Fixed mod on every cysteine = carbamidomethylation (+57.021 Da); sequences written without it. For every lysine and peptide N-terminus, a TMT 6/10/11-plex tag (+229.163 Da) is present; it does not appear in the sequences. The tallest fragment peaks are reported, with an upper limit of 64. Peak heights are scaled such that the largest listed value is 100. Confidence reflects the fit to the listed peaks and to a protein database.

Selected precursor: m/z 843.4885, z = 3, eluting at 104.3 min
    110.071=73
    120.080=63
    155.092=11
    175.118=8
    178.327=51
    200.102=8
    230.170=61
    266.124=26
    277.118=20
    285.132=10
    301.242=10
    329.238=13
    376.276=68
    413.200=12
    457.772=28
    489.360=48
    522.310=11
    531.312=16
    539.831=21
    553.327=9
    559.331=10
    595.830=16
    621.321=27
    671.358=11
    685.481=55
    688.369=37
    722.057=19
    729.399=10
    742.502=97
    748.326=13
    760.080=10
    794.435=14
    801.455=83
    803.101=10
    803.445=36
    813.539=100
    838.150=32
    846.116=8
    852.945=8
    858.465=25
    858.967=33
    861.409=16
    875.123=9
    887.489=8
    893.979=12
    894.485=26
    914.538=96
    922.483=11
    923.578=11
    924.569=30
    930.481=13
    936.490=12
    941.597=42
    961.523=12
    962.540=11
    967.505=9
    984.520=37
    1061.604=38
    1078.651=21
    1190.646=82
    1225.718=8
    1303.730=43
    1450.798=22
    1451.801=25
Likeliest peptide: VTEELLFELFHQAGPVIK, probability 0.99
Precursor mass error: -0.8 ppm | Matched intensity: 73% | Backbone bonds with an ion: 15 of 17 | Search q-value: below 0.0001 | Precursor neutral mass: 2527.444 Da
Fragment assignments: imm(H) = 110.07; imm(F) = 120.08; int QA = 200.10; cleaved tag = 230.17; int HQ = 266.12; int FE = 277.12; int FH = 285.13; a_1 = 301.24; b_1 = 329.24; y_1 = 376.28; y_2 = 489.36; y_8-NH3²⁺ = 531.31; y_8²⁺ = 539.83; b_3 = 559.33; y_4 = 685.48; b_4 = 688.37; y_5 = 742.50; b_11²⁺ = 794.44; b_5 = 801.46; y_6 = 813.54; b_12²⁺ = 858.47; b_12²⁺ M+1 = 858.97; b_13²⁺ = 893.98; b_6 = 914.54; b_14²⁺ = 922.48; y_7-NH3 = 924.57; y_7 = 941.60; b_7 = 1061.60; y_8 = 1078.65; b_8 = 1190.65; y_9 = 1225.72; b_9 = 1303.73; b_10 = 1450.80; b_10 M+1 = 1451.80

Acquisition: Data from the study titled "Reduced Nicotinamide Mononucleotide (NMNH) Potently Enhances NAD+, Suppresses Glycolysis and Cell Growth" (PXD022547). Organism of origin: Homo sapiens. Sample details: material: cultured cells. The protease here was trypsin. Instrument = Orbitrap Fusion Lumos; fragmentation = HCD.